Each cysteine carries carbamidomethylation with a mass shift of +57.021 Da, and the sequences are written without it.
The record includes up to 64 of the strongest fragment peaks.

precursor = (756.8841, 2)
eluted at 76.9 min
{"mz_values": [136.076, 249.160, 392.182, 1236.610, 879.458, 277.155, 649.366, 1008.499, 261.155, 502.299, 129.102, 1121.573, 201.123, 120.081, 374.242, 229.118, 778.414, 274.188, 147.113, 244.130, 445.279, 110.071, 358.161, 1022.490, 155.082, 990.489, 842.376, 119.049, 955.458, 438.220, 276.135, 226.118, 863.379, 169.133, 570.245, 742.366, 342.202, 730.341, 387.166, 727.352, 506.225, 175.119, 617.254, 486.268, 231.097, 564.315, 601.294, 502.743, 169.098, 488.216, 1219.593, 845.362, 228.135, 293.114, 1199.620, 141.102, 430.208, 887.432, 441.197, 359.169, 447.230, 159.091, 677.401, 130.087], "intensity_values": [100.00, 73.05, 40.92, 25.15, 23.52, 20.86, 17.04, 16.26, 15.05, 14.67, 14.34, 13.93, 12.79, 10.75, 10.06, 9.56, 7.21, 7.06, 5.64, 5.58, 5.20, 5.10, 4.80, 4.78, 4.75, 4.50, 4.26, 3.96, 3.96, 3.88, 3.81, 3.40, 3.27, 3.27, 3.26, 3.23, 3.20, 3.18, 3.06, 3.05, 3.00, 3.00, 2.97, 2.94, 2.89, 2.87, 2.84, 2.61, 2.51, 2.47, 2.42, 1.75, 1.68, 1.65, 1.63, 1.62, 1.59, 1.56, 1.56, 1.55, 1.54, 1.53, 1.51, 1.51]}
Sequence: YLDLETEFGALNK (confidence 0.99)
Mods: none
Theoretical neutral mass: 1511.7508 Da
Precursor mass error: +1.9 ppm
Share of listed intensity explained: 81%
Source protein: VWFD domain-containing protein (DPMN_105036, A0A9D4H8U5)
Residues: 524-536
Protein's organism: Dreissena polymorpha
Order taken from the database: Y1-L2
Explained peaks: 147.113 is y1, 261.155 is y2, 374.242 is y3, 445.279 is y4, 502.299 is y5, 649.366 is y6, 778.414 is y7, 879.458 is y8, 1008.499 is y9, 1121.573 is y10, 1236.610 is y11, 277.155 is b2, 392.182 is b3, 129.102 is y1-H2O, 130.087 is y1-NH3, 244.130 is y2-NH3, 990.489 is y9-H2O, 1219.593 is y11-NH3, 249.160 is a2, 201.123 is int. LD-CO, 228.135 is int. LN, 229.118 is int. LD, 231.097 is int. ET, 276.135 is int. FGA, 342.202 is int. LDL, 358.161 is int. DLE, 120.081 is imm. F, 136.076 is imm. Y

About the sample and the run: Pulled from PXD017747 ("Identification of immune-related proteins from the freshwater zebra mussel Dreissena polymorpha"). The sample derives from Dreissena polymorpha. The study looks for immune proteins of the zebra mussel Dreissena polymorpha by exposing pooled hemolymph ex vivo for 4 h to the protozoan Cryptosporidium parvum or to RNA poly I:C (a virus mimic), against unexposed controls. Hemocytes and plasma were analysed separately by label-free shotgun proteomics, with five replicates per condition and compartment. Peptides were generated by digestion with trypsin. The instrument was Q Exactive HF.